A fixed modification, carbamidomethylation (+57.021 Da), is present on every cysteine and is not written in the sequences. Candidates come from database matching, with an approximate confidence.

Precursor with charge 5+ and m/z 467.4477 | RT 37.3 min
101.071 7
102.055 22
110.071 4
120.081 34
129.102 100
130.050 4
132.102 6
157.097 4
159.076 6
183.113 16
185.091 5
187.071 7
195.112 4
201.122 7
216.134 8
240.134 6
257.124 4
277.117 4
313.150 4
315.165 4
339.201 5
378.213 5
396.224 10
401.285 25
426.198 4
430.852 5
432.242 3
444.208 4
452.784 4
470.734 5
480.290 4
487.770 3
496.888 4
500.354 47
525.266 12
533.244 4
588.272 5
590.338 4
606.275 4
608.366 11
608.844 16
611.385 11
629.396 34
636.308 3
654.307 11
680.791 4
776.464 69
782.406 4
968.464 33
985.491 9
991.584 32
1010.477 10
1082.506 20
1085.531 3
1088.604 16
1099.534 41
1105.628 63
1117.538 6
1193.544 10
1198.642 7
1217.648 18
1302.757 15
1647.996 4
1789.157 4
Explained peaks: 132.102 is y1 | 401.285 is y3 | 500.354 is y4 | 629.396 is y5 | 776.464 is y6 | 452.784 is y7++ | 991.584 is y8 | 1105.628 is y9 | 611.385 is y5-H2O | 1088.604 is y9-NH3 | 339.201 is b3-H2O | 396.224 is b4-H2O | 525.266 is b5-H2O | 654.307 is b6-H2O | 782.406 is b7-H2O | 968.464 is b9-H2O | 1082.506 is b10-H2O | 606.275 is b11-NH3++ | 102.055 is a1 | 201.122 is a2 | 159.076 is GE-CO internal | 187.071 is GE internal | 216.134 is SK internal | 277.117 is FE internal | 315.165 is KGE internal | 444.208 is KGEE internal | 101.071 is imm(Q) | 120.081 is imm(F)
Best hit: EVKGEEKGENQNSKFEVRLL
P(correct): 0.90
Elemental formula: C100H165N29O35
Mass error: -0.1 ppm
Intensity explained: 59%
Backbone bonds with an ion: 8 of 19
Species: Mus musculus
Neutral mass: 2332.202 Da

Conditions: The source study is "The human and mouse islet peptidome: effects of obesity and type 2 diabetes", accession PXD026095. Species in the dataset: Homo sapiens and Mus musculus. The workflow contained no protease digestion step. Instrument | Q Exactive.